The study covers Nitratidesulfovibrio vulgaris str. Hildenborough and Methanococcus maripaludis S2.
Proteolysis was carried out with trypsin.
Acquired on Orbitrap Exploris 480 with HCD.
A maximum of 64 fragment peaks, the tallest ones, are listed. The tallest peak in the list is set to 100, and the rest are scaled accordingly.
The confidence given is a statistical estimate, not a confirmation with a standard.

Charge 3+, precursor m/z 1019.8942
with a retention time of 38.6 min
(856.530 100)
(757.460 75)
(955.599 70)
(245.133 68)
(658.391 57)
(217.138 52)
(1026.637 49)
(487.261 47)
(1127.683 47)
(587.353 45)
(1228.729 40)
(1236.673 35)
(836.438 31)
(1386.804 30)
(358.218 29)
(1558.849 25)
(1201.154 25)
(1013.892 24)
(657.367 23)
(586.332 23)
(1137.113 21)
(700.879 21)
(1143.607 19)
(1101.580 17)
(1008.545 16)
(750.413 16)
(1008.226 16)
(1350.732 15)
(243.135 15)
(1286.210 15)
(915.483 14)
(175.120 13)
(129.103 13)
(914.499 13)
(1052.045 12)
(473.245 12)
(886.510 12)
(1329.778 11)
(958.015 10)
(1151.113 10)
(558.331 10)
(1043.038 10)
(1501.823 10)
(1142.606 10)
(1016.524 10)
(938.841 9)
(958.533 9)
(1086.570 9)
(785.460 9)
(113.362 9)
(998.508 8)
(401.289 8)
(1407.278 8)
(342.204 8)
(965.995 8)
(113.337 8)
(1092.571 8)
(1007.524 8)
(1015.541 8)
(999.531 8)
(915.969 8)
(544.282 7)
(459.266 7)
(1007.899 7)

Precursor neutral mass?
3056.661 Da, from (m/z − 1.00728) × 3.

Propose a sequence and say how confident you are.
MLIEVAKTQEKEVGDGTTTAVVVAGELLR 99%

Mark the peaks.
- 175.120: y1
- 217.138: a2
- 243.135: internal-IE
- 245.133: b2
- 342.204: internal-IEV
- 358.218: b3
- 401.289: y3
- 459.266: a4
- 487.261: b4
- 558.331: a5
- 586.332: b5
- 587.353: y5
- 657.367: b6
- 658.391: y6
- 700.879: b12++
- 750.413: b13++
- 757.460: y7
- 785.460: b7
- 836.438: b15++
- 856.530: y8
- 886.510: b8
- 955.599: y9
- 965.995: b18++
- 1007.524: b19-H2O++
- 1013.892: p-H2O+++
- 1016.524: b19++
- 1026.637: y10
- 1043.038: b20-H2O++
- 1052.045: b20++
- 1092.571: b21-H2O++
- 1101.580: b21++
- 1127.683: y11
- 1137.113: y22++
- 1142.606: b22-NH3++
- 1143.607: b10
- 1151.113: b22++
- 1201.154: y23++
- 1228.729: y12
- 1236.673: y24++
- 1286.210: y25++
- 1329.778: y13
- 1350.732: y26++
- 1386.804: y14
- 1407.278: y27++
- 1501.823: y15
- 1558.849: y16

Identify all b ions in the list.
b2, b3, b4, b5, b6, b7, b8, b10, b12, b13, b15, b18, b19, b20, b21 and b22.